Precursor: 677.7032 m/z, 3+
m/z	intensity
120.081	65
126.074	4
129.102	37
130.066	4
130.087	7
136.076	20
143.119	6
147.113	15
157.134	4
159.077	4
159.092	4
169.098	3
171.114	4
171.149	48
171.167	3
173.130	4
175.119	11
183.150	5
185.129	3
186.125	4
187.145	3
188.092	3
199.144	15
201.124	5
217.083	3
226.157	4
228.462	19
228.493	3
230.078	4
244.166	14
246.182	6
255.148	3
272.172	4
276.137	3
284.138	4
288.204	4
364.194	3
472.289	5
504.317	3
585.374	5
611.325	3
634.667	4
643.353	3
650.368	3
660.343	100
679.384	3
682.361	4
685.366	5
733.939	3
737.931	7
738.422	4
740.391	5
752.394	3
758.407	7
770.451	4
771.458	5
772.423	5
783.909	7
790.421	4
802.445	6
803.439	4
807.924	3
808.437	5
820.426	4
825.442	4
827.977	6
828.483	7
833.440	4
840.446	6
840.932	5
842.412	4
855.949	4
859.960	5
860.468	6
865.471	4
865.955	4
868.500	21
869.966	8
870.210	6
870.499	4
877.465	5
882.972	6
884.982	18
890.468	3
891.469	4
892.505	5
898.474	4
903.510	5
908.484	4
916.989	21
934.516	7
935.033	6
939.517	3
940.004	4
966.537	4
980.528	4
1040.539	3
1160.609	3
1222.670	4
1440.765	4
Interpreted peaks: F immonium (120.081); a_2 (171.149); y_1-H2O (129.102); y_16(2+) (916.989); y_16-CH4SO(2+) (884.982); b_2 (199.144); y_1 (147.113); y_13(2+) (737.931); y_1-NH3 (130.087); y_15(2+)+i (860.468); y_14(2+) (802.445); y_2 (246.182); y_8 (892.505); y_15(2+) (859.960); y_14-CH4SO(2+) (770.451); y_16-NH3(2+) (908.484); y_6 (682.361); b_9 (1040.539); y_5 (611.325)
Putative peptide: VVNDEEVVRVPLAFAM[Oxidation]VK (99%)
Molecular formula: C91H151N23O27S
Backbone bonds with an ion: 10 of 17
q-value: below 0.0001
Protein match: Small subunit processome component 20 homolog (UTP20, O75691)
Position in protein: 1812-1829
Taxon: Homo sapiens

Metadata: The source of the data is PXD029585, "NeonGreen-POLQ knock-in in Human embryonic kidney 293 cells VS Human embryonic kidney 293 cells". The origin of the sample is Homo sapiens. Sample details: strain: HEK-293T; material: nuclear extract; extract: mNeonGreen-Trap immunoprecipitation. Protease for the digest: trypsin. The measurements used Orbitrap Exploris 480 as the mass spectrometer and HCD for fragmentation.